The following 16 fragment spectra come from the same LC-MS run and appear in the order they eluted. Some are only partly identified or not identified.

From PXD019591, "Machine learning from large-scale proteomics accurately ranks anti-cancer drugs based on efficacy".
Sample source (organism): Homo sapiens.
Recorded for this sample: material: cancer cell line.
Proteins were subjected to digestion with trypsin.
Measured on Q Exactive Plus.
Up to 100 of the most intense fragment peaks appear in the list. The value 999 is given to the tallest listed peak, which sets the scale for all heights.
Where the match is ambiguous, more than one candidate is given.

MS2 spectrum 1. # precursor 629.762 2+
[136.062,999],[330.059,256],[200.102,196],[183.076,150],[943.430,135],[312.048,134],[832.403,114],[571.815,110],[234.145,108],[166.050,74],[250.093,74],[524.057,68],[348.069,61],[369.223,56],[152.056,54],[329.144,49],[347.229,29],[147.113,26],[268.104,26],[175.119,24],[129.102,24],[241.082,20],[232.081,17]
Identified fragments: y1-H2O 129.102 | y1 147.113 | b2-NH3 183.076 | b2 200.102 | y2 234.145 | b3 329.144 | y3 347.229 | y8-H3PO4 832.403
Peptide call: AQETS(ph)GEEISK
ID confidence: tentative, 60%
Not ruled out: AQET(ph)SGEEISK, tentative, 40%
Source protein: Insulin-like growth factor-binding protein 1 (IGFBP1, P08833)
Organism: Homo sapiens

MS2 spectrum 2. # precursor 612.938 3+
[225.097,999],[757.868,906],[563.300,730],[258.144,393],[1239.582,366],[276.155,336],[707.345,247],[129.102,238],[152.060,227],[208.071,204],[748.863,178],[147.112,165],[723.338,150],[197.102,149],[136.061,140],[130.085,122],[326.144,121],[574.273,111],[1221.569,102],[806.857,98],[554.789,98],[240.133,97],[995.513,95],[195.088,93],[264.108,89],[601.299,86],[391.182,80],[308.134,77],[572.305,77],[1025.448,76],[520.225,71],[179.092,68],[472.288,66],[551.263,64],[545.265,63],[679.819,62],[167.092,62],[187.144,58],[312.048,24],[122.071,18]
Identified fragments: y1-H2O 129.102 | y1-NH3 130.085 | y1 147.112 | a2 197.102 | b2 225.097 | y2-H2O 258.144 | y2 276.155 | b3-H2O 308.134 | b3 326.144 | y3 391.182 | int TITR 472.288 | y4 520.225 | y12-H3PO4²⁺ 707.345 | y13-H3PO4²⁺ 757.868 | y13²⁺ 806.857
Peptide call: SHTITRPLES(ph)DEDEK
ID confidence: fair, 80%
Not ruled out: SHTIT(ph)RPLESDEDEK, speculative, 10%
Source protein: Paternally-expressed gene 3 protein (PEG3, Q9GZU2)
Organism: Homo sapiens

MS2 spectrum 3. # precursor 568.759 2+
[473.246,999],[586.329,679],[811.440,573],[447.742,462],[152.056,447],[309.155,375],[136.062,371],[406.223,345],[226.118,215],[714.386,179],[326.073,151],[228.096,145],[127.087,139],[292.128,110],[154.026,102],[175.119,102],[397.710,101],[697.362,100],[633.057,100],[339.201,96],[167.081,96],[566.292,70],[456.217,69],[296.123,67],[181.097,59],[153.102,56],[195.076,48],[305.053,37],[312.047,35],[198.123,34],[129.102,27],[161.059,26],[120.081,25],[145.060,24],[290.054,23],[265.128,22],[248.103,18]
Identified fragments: b2 145.060 | y1 175.119 | int PQ-CO 198.123 | int PQ 226.118 | b3-H3PO4 228.096 | b3 326.073 | int PQL 339.201 | y7-NH3²⁺ 397.710 | y7²⁺ 406.223 | y8-H3PO4²⁺ 447.742 | y4-NH3 456.217 | y4 473.246 | b6-H3PO4 566.292 | y5 586.329 | y6-NH3 697.362 | y6 714.386 | y7 811.440
Peptide call: SGT(ph)PQLPSNR
ID confidence: firm, 99%
Modifications: phosphorylation on T3
Intensity explained: 67%
Bonds covered: 6 of 9
Source protein: Isoform 2 of Galectin-8 (LGALS8, O00214-2)
Organism: Homo sapiens
Residues the ladder does not order: S1-G2, P7-N9

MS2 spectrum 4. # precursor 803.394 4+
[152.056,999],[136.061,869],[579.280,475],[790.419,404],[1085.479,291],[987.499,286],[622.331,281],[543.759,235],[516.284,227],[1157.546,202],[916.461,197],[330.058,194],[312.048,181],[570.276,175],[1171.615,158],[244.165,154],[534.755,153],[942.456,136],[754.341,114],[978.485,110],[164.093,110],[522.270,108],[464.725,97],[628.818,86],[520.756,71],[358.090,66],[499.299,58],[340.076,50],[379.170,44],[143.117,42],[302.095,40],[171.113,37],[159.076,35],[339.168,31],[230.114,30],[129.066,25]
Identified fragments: int GA 129.066 | int AV-CO 143.117 | int SA 159.076 | int AV 171.113 | int QT 230.114 | y2 244.165 | b10³⁺ 339.168 | int PSGH 379.170 | b9²⁺ 464.725 | b4 499.299 | b11-H2O²⁺ 534.755 | b11²⁺ 543.759 | b12-H2O²⁺ 570.276 | b12²⁺ 579.280 | y6 622.331 | b13²⁺ 628.818 | y8 790.419 | y10-H3PO4 916.461 | y20²⁺ 942.456 | y11-H3PO4 987.499 | y11 1085.479 | b12 1157.546 | y13-H3PO4 1171.615
Peptide call: RKVDEGAGDSAAVASGGAQTLALAGS(ph)PAPSGHPK
ID confidence: good, 90%
Modifications: phosphorylation on S26
Intensity explained: 54%
Bonds covered: 11 of 33
Source protein: Opioid growth factor receptor (OGFR, Q9NZT2)
Organism: Homo sapiens
Residues the ladder does not order: R1-D4, E5-D9, S15-L23, A24-S26, P27-A28, P29-H32, P33-K34

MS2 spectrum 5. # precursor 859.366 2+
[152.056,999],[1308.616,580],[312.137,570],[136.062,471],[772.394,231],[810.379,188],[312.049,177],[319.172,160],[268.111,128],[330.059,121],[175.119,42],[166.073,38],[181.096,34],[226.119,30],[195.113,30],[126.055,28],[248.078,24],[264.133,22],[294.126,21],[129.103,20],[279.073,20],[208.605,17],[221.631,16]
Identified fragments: y1 175.119 | b2-H3PO4 181.096 | b2 279.073 | b3-H3PO4 312.137 | y3 319.172 | y7 772.394 | prec-H3PO4²⁺ 810.379 | y12 1308.616
Peptide call: T(ph)PMYGSQTPLQDGSR
ID confidence: good, 90%
Modifications: phosphorylation on T1
Intensity explained: 46%
Bonds covered: 5 of 14
Source protein: Transcription elongation factor SPT5 (SUPT5H, O00267)
Organism: Homo sapiens
Residues the ladder does not order: T1-P2, Y4-T8, P9-D12, G13-S14

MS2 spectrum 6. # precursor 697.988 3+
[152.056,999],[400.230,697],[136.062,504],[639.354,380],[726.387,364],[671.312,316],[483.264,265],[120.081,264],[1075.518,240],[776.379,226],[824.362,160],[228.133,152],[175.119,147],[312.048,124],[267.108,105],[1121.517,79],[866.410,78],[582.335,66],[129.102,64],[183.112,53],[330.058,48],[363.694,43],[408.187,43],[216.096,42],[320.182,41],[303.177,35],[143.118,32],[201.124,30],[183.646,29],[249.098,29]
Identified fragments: imm(F) 120.081 | y1 175.119 | int NT 216.096 | b3 228.133 | int HE-H2O 249.098 | int HE 267.108 | y2 303.177 | y6-H3PO4²⁺ 320.182 | y7-H3PO4²⁺ 363.694 | y3 400.230 | y4-H3PO4 483.264 | y5-H3PO4 582.335 | y6-H3PO4 639.354 | y12-H3PO4²⁺ 671.312 | y7-H3PO4 726.387 | y14-H3PO4²⁺ 776.379 | y7 824.362 | y10-H3PO4 1075.518 | b11 1121.517
Peptide call: GGLNTPLHESDFSGVT(ph)PQR
ID confidence: firm, 99%
Modifications: phosphorylation on T16
Intensity explained: 65%
Bonds covered: 6 of 18
Source protein: Cell division cycle 5-like protein (CDC5L, Q99459)
Organism: Homo sapiens
Residues the ladder does not order: G1-L3, N4-D11, S13-T16

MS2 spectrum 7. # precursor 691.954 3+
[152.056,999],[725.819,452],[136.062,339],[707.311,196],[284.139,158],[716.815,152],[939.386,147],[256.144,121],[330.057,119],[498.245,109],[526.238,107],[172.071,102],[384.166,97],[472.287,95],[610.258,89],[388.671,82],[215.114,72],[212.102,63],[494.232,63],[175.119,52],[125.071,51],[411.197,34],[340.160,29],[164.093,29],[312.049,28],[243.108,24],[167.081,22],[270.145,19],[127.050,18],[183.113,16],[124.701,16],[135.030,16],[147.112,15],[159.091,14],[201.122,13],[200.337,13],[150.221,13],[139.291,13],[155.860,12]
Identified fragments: imm(W) 159.091 | b3 172.071 | y1 175.119 | int PGG 212.102 | a4 215.114 | b4 243.108 | b5 340.160 | y7-H3PO4²⁺ 388.671 | int PGGAQ 411.197 | a6 498.245 | b6 526.238 | y5 610.258 | y6 707.311 | y14-H3PO4²⁺ 725.819 | y8-H3PO4 939.386
Peptide call: GGGAPWPGGAQTYS(ph)PSSTC(cam)R
ID confidence: good, 90%
Modifications: phosphorylation on S14 and carbamidomethylation on C19
Intensity explained: 39%
Bonds covered: 7 of 19
Source protein: Protein MTSS 2 (MTSS2, Q765P7)
Organism: Homo sapiens
Residues the ladder does not order: P7-S14, S16-C19

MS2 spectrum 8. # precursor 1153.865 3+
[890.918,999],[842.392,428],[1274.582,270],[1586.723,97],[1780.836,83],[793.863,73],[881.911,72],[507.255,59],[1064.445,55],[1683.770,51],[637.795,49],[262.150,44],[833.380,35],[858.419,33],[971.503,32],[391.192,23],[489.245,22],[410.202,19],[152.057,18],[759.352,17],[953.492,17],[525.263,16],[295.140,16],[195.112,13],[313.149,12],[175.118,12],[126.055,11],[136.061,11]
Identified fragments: y1 175.118 | int PP 195.112 | y2 262.150 | int PSQ-H2O 295.140 | int PSQ 313.149 | y3 391.192 | int PPSQ 410.202 | int PPPSQ 507.255 | b6-H2O 525.263 | y11²⁺ 637.795 | b8 759.352 | y14²⁺ 793.863 | y15-H2O²⁺ 833.380 | y15²⁺ 842.392 | b9 858.419 | y16-H2O²⁺ 881.911 | y16²⁺ 890.918 | b10-H2O 953.492 | b10 971.503 | y9 1064.445 | y11 1274.582 | y14 1586.723 | y15 1683.770 | y16 1780.836
Peptide call: APVSSTESVIQSNT(ph)PTPPPSQPLNETAEEESR
ID confidence: fair, 65%
Not ruled out: APVSSTESVIQS(ph)NTPTPPPSQPLNETAEEESR, speculative, 20%; APVSSTESVIQSNTPT(ph)PPPSQPLNETAEEESR, speculative, 5%
Source protein: Echinoderm microtubule-associated protein-like 4 (EML4, Q9HC35)
Organism: Homo sapiens

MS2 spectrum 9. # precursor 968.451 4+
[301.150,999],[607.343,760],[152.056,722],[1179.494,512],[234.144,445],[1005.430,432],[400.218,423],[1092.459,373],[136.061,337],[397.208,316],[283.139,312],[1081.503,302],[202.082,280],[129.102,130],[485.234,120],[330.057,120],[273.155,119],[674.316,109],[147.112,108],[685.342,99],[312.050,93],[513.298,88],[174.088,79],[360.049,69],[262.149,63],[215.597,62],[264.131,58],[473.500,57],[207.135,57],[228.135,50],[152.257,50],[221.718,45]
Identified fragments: y1-H2O 129.102 | y1 147.112 | a2 174.088 | b2 202.082 | int NL 228.135 | y2 234.144 | a3 273.155 | b3-H2O 283.139 | b3 301.150 | y3 397.208 | b4 400.218 | int PSGSGV 485.234 | b5 513.298 | y5 607.343 | y9 1005.430 | y11-H3PO4 1081.503 | y10 1092.459 | y11 1179.494
Peptide call: NSVVISNPHATMTQQGNLDSPSGSGVLSSGSSS(ph)PLYSK
ID confidence: fair, 65%
Not ruled out: NSVVISNPHATMTQQGNLDSPSGSGVLSSGSS(ph)SPLYSK, speculative, 15%; NSVVISNPHATMTQQGNLDSPSGSGVLSSGS(ph)SSPLYSK, speculative, 10%
Source protein: Neuron navigator 2 (NAV2, Q8IVL1)
Organism: Homo sapiens

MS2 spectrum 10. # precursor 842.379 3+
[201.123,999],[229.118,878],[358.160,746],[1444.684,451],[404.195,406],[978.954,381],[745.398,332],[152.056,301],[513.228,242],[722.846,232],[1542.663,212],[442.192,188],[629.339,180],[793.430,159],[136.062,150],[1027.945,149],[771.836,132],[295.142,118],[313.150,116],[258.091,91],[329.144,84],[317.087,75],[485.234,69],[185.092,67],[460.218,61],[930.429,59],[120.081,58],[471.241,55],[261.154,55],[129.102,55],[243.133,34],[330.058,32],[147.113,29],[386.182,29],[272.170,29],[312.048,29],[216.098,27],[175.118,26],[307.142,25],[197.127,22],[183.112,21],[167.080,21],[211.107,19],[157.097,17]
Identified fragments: imm(F) 120.081 | y1-H2O 129.102 | y1 147.113 | int PS-CO 157.097 | int PS-H2O 167.080 | int PS 185.092 | a2 201.123 | b2-H2O 211.107 | int SQ 216.098 | b2 229.118 | int LE 243.133 | int PC(cam) 258.091 | y2 307.142 | int PSQ 313.150 | int QEA 329.144 | b3 358.160 | y3-H2O 386.182 | y3 404.195 | int PSQE 442.192 | int PSFQ 460.218 | b4 471.241 | int PSQEA 513.228 | y5 629.339 | y13-H3PO4²⁺ 722.846 | y13²⁺ 771.836 | y17-H3PO4²⁺ 930.429 | y18-H3PO4²⁺ 978.954 | y18²⁺ 1027.945 | y13-H3PO4 1444.684 | y13 1542.663
Peptide call: DLELPSQEAPSFQGTES(ph)PKPC(cam)K
ID confidence: fair, 75%
Not ruled out: DLELPSQEAPSFQGT(ph)ESPKPC(cam)K, speculative, 10%
Source protein: Inactive rhomboid protein 2 (RHBDF2, Q6PJF5)
Organism: Homo sapiens

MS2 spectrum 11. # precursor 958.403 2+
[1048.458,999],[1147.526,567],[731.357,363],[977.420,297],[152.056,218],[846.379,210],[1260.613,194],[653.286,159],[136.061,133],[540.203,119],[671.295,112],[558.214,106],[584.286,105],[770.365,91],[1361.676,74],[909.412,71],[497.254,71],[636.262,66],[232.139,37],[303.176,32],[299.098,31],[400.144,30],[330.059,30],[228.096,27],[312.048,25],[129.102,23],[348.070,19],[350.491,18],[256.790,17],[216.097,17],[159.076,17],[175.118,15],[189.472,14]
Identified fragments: b2 159.076 | y1 175.118 | int NT 216.097 | b3-H3PO4 228.096 | y2 232.139 | y3 303.176 | y5 497.254 | b6-H3PO4 558.214 | y6 584.286 | b7-H3PO4 671.295 | y7 731.357 | b8-H3PO4 770.365 | y8 846.379 | prec-H3PO4²⁺ 909.412 | y9 977.420 | y10 1048.458 | y11 1147.526 | y12 1260.613
Peptide call: SAS(ph)DNTLVAMDFSGHAGR
ID confidence: good, 90%
Not ruled out: S(ph)ASDNTLVAMDFSGHAGR, speculative, 5%
Modifications: phosphorylation on S3
Intensity explained: 77%
Bonds covered: 12 of 17
Source protein: Growth factor receptor-bound protein 7 (GRB7, Q14451)
Organism: Homo sapiens
Residues the ladder does not order: S1-A2, S3-T6, G14-H15

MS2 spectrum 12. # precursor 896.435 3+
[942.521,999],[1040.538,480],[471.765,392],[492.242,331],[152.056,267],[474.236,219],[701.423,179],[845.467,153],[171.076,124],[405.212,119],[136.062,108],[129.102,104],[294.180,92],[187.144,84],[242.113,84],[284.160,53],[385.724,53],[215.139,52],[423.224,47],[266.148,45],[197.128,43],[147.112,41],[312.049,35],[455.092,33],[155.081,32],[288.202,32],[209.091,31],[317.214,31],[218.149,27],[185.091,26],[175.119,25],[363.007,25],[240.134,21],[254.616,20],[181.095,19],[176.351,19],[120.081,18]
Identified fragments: y1-H2O 129.102 | y1 147.112 | int PG 155.081 | a2 181.095 | int SP 185.091 | int LT-CO 187.144 | int VP 197.128 | b2 209.091 | int LT 215.139 | y2 218.149 | int SPG 242.113 | int SVP-H2O 266.148 | int SVP 284.160 | a3 294.180 | y3 317.214 | y8-H2O²⁺ 385.724 | b4-H2O 405.212 | b4 423.224 | y10²⁺ 471.765 | b5-H2O 492.242 | y7 701.423 | y9 845.467 | y10 942.521 | y22-H3PO4²⁺ 1040.538
Peptide call: (pyro)-QPLTSPGSVS(ph)PSRDSSVPGSPSSIVAK
ID confidence: tentative, 40%
Not ruled out: (pyro)-QPLTSPGSVSPSRDS(ph)SVPGSPSSIVAK, speculative, 15%; (pyro)-QPLTSPGSVSPS(ph)RDSSVPGSPSSIVAK, speculative, 15%; (pyro)-QPLTSPGSVSPSRDSS(ph)VPGSPSSIVAK, speculative, 10%

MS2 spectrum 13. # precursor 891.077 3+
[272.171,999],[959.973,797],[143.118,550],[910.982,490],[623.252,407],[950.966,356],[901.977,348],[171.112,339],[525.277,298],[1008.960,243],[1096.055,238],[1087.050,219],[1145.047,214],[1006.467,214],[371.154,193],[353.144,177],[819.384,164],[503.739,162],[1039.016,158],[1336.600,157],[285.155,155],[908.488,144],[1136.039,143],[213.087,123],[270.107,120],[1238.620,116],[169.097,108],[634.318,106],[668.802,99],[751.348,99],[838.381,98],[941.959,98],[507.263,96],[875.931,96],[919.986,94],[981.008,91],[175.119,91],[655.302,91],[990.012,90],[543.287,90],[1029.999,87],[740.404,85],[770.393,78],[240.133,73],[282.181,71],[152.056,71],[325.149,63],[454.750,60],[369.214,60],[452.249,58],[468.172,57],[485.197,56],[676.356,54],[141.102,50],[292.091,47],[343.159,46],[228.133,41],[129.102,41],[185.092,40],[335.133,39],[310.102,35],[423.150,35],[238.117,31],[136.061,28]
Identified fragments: int PA-CO 141.102 | a2 143.118 | int PA 169.097 | b2 171.112 | y1 175.119 | int PS 185.092 | int PD 213.087 | int LN 228.133 | int PDG 270.107 | y2 272.171 | int PAL 282.181 | b3 285.155 | int PALS 369.214 | int PDGT 371.154 | y9-H3PO4²⁺ 454.750 | y9²⁺ 503.739 | y5-H3PO4 525.277 | y5 623.252 | b7 655.302 | y13-H3PO4²⁺ 668.802 | y7-H3PO4 740.404 | y6 751.348 | y16-H3PO4²⁺ 819.384 | y7 838.381 | y17-H3PO4²⁺ 875.931 | y9-H3PO4 908.488 | y19-H3PO4²⁺ 959.973 | y9 1006.467 | y19²⁺ 1008.960 | y23-H3PO4²⁺ 1145.047 | y13-H3PO4 1336.600
Peptide call: GLNPDGTPALSTLGGFS(ph)PASKPSS(ph)PR
ID confidence: good, 90%
Not ruled out: GLNPDGTPALSTLGGFS(ph)PASKPS(ph)SPR, speculative, 5%
Modifications: phosphorylation on S17 and phosphorylation on S24
Intensity explained: 63%
Bonds covered: 9 of 25
Source protein: Cyclin-L1 (CCNL1, Q9UK58)
Organism: Homo sapiens
Residues the ladder does not order: G1-L2, P4-T7, P8-S17, P18-A19, P22-S24

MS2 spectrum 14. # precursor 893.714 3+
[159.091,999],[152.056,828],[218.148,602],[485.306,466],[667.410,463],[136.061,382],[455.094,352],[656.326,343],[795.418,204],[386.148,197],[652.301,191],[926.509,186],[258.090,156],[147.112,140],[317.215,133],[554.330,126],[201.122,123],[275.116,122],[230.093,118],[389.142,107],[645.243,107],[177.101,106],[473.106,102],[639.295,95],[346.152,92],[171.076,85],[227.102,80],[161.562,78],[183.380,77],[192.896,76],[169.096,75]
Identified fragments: y1 147.112 | imm(W) 159.091 | int PA 169.096 | a2 177.101 | y2-NH3 201.122 | y2 218.148 | int PC(cam)-CO 230.093 | int PC(cam) 258.090 | y3 317.215 | int PC(cam)Q 386.148 | int WSD 389.142 | y5 485.306 | y6-H3PO4 554.330 | int PC(cam)QMQ 645.243 | y6 652.301 | y12-H3PO4²⁺ 656.326 | y7-H3PO4 667.410 | y9-H3PO4 926.509
Peptide call: GFWSDIC(cam)STDTPC(cam)QMQLS(ph)PAVAK
ID confidence: good, 90%
Modifications: carbamidomethylation on C7, carbamidomethylation on C13 and phosphorylation on S18
Intensity explained: 64%
Bonds covered: 5 of 22
Source protein: Transcription regulator protein BACH1 (BACH1, O14867)
Organism: Homo sapiens
Residues the ladder does not order: G1-L17, P19-A20

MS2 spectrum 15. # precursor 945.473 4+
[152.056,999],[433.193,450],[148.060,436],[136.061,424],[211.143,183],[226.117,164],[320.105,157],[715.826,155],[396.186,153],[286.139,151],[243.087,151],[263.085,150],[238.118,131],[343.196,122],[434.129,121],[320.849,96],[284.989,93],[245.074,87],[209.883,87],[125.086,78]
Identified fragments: y1 148.060 | y2-H2O 245.074 | y2 263.085 | int LGD 286.139 | y3 320.105 | b4 343.196 | y4 433.193
Peptide call: LSAAPC(cam)IRPSSS(ph)PPTVAPASASLPQPILSNQGILGDE
ID confidence: speculative, 25%
Not ruled out: LSAAPC(cam)IRPSSSPPTVAPASASLPQPILS(ph)NQGILGDE, speculative, 5%; LSAAPC(cam)IRPSSSPPTVAPASAS(ph)LPQPILSNQGILGDE, speculative, 5%; LSAAPC(cam)IRPSSSPPTVAPAS(ph)ASLPQPILSNQGILGDE, speculative, 5%

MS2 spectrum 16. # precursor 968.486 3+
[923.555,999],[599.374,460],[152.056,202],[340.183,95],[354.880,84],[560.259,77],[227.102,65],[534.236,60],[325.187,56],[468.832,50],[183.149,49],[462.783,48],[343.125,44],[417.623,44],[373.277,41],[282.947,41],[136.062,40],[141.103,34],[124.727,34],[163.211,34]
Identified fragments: int PE 227.102 | int PAGV 325.187 | b4-H2O 343.125 | y3 373.277 | y5 599.374 | y9 923.555
Peptide call: DGSTLTLQTPSS(ph)PILC(cam)TQPAGVPEILK
ID confidence: speculative, 20%
Not ruled out: DGSTLTLQT(ph)PSSPILC(cam)TQPAGVPEILK, speculative, 15%; DGSTLTLQTPSSPILC(cam)T(ph)QPAGVPEILK, speculative, 5%; DGSTLTLQTPS(ph)SPILC(cam)TQPAGVPEILK, speculative, 5%